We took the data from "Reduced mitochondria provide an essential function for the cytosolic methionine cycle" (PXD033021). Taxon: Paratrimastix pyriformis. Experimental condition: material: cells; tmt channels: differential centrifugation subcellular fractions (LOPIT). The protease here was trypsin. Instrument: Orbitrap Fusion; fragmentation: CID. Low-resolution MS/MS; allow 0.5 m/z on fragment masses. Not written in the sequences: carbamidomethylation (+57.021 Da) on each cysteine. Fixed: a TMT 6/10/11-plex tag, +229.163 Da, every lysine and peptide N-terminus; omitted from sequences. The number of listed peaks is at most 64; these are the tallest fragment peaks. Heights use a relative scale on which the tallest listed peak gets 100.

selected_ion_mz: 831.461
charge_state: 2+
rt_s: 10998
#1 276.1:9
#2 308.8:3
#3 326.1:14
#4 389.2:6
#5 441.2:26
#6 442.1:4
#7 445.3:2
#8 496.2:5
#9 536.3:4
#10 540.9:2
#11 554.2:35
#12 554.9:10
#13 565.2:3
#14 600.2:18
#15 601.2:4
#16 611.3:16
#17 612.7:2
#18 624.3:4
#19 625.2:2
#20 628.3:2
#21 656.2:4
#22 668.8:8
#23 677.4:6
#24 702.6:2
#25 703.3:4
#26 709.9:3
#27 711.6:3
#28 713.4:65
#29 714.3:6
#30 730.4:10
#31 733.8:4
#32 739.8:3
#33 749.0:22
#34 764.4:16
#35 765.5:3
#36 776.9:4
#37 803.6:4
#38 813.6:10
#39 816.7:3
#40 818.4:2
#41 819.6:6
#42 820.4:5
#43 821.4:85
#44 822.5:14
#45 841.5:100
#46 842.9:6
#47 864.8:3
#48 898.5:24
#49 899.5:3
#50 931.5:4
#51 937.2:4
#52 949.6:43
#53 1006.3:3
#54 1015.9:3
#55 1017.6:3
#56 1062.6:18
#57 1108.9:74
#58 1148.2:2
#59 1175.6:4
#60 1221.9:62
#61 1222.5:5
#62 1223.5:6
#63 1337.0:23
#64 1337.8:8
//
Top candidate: LGSLLQGPILDCF (confident)
Formula: C73[13C]4H125N16[15N]O21S; Matched intensity: 76%; Protein match: Succinate-semialdehyde dehydrogenase, mitochondrial (PAPYR_4398, A0ABQ8UMG2); Location: 233-245; Taxon: Paratrimastix pyriformis; Specificity: one end was not made by the enzyme; Order not fixed by the main ion series: L1-S3, P8-I9, C12-F13
Peak labels:
y2 326.1
y3 441.2
y3 iso1 442.1
y4-H2O 536.3
y4 554.2
b4 600.2
b4 iso1 601.2
b5 713.4
b5 iso1 714.3
y6 764.4
y6 iso1 765.5
a6 813.6
y7 821.4
b6 841.5
b7 898.5
b7 iso1 899.5
y8-H2O 931.5
y8 949.6
y9 1062.6
b9 1108.9
y10 1175.6
b10 1221.9
b11 1337.0
b11 iso1 1337.8